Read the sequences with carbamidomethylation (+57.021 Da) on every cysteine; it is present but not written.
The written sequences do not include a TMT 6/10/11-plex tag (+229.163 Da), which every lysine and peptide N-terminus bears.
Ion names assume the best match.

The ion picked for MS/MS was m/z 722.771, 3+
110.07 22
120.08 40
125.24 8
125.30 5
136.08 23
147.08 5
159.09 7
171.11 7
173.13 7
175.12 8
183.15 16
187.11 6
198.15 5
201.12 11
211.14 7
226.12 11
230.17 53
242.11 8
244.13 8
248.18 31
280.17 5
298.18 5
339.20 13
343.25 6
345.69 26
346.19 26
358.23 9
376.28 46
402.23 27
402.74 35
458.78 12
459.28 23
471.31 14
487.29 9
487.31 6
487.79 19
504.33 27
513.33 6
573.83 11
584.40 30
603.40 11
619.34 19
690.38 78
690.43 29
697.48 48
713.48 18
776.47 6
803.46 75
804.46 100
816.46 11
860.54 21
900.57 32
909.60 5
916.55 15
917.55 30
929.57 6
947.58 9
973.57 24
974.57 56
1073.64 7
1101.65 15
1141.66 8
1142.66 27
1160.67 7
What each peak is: 120.08: Imm-F; 136.08: Imm-Y; 230.17: tag ion; 280.17: internal-PIS-H2O; 298.18: internal-PIS; 358.23: b1; 376.28: y1; 471.31: b2; 487.31: y2-NH3; 504.33: y2; 584.40: b3; 603.40: y3; 690.43: y4; 697.48: b4; 860.54: b5; 900.57: y6; 929.57: b6-H2O; 947.58: b6; 1101.65: b8-H2O
Potential peptides:
1. QILLYSATFPISVQK (prob. 0.50)
2. QILLYSATFPLSVQK (prob. 0.50)

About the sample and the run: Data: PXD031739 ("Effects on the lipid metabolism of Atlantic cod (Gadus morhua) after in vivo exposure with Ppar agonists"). Species of origin: Gadus morhua. Liver lysed in urea, trypsin digested, TMT 10-plex labelled, high-pH reversed-phase fractionated into 8 fractions, 2-hour nano-LC gradient, Q Exactive HF. Experimental condition: material: liver. enzyme=trypsin. These are HCD spectra.